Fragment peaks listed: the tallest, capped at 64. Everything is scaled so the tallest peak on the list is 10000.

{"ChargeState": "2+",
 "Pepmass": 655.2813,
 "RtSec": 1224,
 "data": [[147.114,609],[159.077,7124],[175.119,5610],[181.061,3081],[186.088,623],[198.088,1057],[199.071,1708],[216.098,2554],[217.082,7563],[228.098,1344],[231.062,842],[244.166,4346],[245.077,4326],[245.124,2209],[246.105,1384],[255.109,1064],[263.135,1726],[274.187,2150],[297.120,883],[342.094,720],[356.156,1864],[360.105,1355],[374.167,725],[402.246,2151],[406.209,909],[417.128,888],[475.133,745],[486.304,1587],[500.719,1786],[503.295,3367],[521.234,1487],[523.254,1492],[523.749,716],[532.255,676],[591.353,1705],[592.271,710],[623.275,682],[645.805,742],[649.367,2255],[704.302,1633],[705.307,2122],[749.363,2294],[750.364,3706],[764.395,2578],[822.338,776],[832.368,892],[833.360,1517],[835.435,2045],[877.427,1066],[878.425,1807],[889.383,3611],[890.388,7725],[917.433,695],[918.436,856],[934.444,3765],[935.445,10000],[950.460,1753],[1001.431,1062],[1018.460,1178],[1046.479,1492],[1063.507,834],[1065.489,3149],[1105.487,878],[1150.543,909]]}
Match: DEDDADYK(+114.04)PK
Reliability: 0.99
Modifications: a diglycine remnant of ubiquitin on K8
Monoisotopic mass: 1308.5470 Da
Intensity explained: 27%
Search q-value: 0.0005
Taxon: Homo sapiens
Matched peaks: 147.114 y1; 217.082 a2; 244.166 y2; 245.077 b2; 342.094 b3-H2O; 360.105 b3; 417.128 internal-DDAD; 475.133 b4; 486.304 y3; 521.234 internal-DYK(+114.04); 592.271 internal-ADYK(+114.04); 649.367 y4; 764.395 y5; 835.435 y6; 950.460 y7; 1065.489 y8

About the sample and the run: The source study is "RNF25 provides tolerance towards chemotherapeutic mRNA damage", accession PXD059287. Source species: Homo sapiens. Sample details: strain: HAP1; material: cells; dose: 5 µM; time: 4 hours; extract: diGly (ubiquitin remnant) peptide enrichment. The digesting enzyme was trypsin. Mass spectrometer Q Exactive Plus, fragmentation HCD.